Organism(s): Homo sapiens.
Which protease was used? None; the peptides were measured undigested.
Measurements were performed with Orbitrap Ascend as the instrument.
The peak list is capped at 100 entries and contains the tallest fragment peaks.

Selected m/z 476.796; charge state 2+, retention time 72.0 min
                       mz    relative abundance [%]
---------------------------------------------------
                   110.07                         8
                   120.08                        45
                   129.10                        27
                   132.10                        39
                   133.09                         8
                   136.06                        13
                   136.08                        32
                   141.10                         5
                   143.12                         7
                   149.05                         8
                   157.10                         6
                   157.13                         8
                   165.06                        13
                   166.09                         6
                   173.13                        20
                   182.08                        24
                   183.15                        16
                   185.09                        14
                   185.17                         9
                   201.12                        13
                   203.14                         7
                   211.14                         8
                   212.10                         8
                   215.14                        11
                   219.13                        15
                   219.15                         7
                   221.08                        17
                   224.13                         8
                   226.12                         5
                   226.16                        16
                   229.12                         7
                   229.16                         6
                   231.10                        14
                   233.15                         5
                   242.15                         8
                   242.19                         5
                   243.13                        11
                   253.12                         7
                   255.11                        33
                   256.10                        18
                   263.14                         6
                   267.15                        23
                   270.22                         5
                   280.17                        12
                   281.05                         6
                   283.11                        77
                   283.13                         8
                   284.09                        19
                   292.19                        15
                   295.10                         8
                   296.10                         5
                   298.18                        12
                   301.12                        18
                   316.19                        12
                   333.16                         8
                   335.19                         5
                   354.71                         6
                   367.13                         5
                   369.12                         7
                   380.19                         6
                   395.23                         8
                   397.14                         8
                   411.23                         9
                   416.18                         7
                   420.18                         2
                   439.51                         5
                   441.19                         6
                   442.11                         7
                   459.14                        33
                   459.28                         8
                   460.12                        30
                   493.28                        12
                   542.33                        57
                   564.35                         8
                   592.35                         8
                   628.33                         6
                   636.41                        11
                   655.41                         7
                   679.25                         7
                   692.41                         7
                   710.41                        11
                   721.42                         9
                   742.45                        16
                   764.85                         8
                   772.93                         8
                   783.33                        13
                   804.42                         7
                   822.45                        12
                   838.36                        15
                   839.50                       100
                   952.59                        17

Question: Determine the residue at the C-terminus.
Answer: Leucine or isoleucine, written L/I.

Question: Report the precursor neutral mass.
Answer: From (m/z − 1.00728) × 2 we get 951.577 Da.

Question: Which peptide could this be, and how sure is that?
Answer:
1. LPSIPKNAL (confidence 0.99)

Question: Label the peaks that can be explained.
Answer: 132.10 is y1 | 183.15 is a2 | 203.14 is y2 | 211.14 is b2 | 280.17 is b3-H2O | 298.18 is b3 | 395.23 is internal PSIP | 411.23 is internal PKNA | 542.33 is y5 | 636.41 is b6 | 655.41 is y6 | 742.45 is y7 | 839.50 is y8 | 952.59 is precursor

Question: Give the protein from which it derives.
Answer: AKT-interacting protein (AKTIP, Q9H8T0), residues 40 to 48.

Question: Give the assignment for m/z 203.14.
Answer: Ion: y2. m/z: 203.14. Corresponds to the last 2 residues (AL), charge 1+.

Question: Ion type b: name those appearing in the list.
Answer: b2, b3 and b6.

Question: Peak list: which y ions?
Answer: y1, y2, y5, y6, y7 and y8.